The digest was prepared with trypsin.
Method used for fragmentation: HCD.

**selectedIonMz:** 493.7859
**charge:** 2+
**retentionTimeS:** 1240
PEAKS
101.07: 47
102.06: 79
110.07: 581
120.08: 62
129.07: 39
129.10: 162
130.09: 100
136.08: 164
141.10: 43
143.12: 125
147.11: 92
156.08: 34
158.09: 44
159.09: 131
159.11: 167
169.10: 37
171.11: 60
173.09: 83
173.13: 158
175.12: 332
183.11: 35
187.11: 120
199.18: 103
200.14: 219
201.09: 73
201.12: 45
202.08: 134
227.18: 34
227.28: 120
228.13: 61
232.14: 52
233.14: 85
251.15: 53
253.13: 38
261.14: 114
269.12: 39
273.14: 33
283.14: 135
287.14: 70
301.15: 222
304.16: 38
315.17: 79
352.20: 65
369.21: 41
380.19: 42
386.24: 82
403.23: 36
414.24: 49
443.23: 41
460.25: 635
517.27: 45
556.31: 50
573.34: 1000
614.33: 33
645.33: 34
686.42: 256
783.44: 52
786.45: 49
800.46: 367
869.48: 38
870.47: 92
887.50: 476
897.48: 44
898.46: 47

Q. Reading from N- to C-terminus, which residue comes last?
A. It is arginine (R).

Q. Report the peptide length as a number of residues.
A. Residues: 9.

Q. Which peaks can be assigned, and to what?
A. 175.12 [y(1)] | 304.16 [y(2)] | 403.23 [y(3)] | 460.25 [y(4)] | 573.34 [y(5)] | 686.42 [y(6)] | 800.46 [y(7)] | 887.50 [y(8)] | 187.11 [b(2)] | 301.15 [b(3)] | 414.24 [b(4)] | 158.09 [y(1)-NH3] | 287.14 [y(2)-NH3] | 443.23 [y(4)-NH3] | 556.31 [y(5)-NH3] | 783.44 [y(7)-NH3] | 869.48 [y(8)-H2O] | 870.47 [y(8)-NH3] | 169.10 [b(2)-H2O] | 283.14 [b(3)-H2O] | 159.11 [a(2)] | 386.24 [a(4)] | 143.12 [IG-CO internal] | 171.11 [IG internal] | 199.18 [II-CO internal] | 200.14 [NI-CO internal] | 202.08 [SN internal] | 227.18 [II internal] | 228.13 [NI internal] | 315.17 [SNI internal] | 102.06 [immonium E]

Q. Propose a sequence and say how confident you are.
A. VSNIIGVER
Estimated probability: 0.99
Runners-up: none in contention

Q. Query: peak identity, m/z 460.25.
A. The ion at m/z 460.25 is y(4), corresponding to the last 4 residues (GVER), charge 1+.

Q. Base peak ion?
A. m/z 573.34 is due to y(5), that is, the last 5 residues (IGVER), charge 1+.

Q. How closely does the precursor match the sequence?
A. Theory gives m/z 493.7851; the error is then +1.6 ppm.

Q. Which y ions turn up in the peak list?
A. y1, y2, y3, y4, y5, y6, y7 and y8.